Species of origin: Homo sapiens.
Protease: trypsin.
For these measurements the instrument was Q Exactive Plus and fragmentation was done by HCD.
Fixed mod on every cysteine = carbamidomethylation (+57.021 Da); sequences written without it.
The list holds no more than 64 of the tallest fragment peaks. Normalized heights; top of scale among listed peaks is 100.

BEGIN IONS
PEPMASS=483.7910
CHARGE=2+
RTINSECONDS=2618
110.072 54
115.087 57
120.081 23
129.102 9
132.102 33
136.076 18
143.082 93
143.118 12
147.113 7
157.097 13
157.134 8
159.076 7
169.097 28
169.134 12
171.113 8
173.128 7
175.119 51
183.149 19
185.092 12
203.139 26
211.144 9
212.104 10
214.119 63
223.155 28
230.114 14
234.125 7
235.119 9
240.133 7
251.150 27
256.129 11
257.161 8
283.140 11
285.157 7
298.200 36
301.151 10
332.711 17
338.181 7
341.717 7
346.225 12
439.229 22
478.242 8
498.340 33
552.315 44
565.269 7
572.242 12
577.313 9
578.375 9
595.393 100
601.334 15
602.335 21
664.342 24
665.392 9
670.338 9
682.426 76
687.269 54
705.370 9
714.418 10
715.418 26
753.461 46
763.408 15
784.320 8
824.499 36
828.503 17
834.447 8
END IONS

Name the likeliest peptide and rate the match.
1. AAAASPPLLR 99%

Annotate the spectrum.
y5 = 595.393 | b2 = 143.082 | y6 = 682.426 | b3 = 214.119 | a2 = 115.087 | y1 = 175.119 | y7 = 753.461 | y5^2 = 298.200 | y8 = 824.499 | y4 = 498.340 | int. PL-CO = 183.149 | y6-H2O^2 = 332.711 | int. AAS = 230.114 | int. SP-CO = 157.097 | int. SP = 185.092 | int. ASP = 256.129 | int. AAAS = 301.151 | int. AAS-H2O = 212.104 | y6-NH3 = 665.392 | int. PL = 211.144 | a4 = 257.161 | int. AS = 159.076 | b4 = 285.157 | y6^2 = 341.717

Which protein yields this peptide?
Synaptic vesicle membrane protein VAT-1 homolog (VAT1, Q99536), residues 40 to 49.